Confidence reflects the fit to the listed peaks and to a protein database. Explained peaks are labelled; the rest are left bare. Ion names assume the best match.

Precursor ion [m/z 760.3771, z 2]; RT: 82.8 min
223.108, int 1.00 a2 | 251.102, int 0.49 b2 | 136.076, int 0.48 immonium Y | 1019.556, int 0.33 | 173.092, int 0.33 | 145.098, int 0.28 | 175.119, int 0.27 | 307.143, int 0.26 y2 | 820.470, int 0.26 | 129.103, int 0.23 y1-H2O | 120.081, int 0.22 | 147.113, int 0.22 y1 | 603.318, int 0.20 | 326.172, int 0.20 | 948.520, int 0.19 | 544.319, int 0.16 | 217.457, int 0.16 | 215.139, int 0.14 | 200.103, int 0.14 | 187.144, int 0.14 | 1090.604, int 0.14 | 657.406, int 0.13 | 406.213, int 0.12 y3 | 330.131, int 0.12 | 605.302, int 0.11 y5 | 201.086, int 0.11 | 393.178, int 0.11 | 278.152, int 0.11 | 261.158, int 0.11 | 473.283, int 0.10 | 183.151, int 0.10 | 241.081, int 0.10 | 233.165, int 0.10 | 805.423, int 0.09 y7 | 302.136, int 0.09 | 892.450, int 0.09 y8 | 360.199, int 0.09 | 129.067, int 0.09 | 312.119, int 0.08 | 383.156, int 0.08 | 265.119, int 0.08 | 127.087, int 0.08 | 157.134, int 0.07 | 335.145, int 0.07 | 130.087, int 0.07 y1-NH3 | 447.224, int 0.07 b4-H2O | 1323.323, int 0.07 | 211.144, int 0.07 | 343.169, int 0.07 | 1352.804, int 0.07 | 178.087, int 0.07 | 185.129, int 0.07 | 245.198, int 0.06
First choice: SYLTYSSLAQVC[Carbamidomethyl]K
ID confidence: very high, 99%
Modifications: carbamidomethylation on C12
Chemical formula: C67H106N16O22S
Monoisotopic mass: 1518.7388 Da
Explained intensity: 37%
Bond coverage: 7 of 12
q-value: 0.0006
Organism: Proteus mirabilis
Precursor neutral mass: 1518.740 Da
Probable co-eluting peptide: TAEEAAQYLALANR (2+, m/z 760.89): b2 173.092, y1 175.119, b3 302.136, y3 360.199, y4 473.283, y5 544.319, y6 657.406, y7 820.470, y8 948.520, y9 1019.556, y10 1090.604

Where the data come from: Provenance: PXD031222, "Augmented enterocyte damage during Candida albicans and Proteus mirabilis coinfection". Species listed for the study: Candida albicans and Proteus mirabilis HI4320. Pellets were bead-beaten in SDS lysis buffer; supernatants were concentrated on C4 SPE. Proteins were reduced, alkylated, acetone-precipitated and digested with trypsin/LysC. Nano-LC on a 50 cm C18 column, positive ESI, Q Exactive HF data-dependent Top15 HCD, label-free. Sample conditions: strain: HI4320; medium: KBM cell culture medium; treatment: none (unconditioned medium); time: 5 h. The protein sample was treated with trypsin for digestion. Note that the instrument was Q Exactive HF.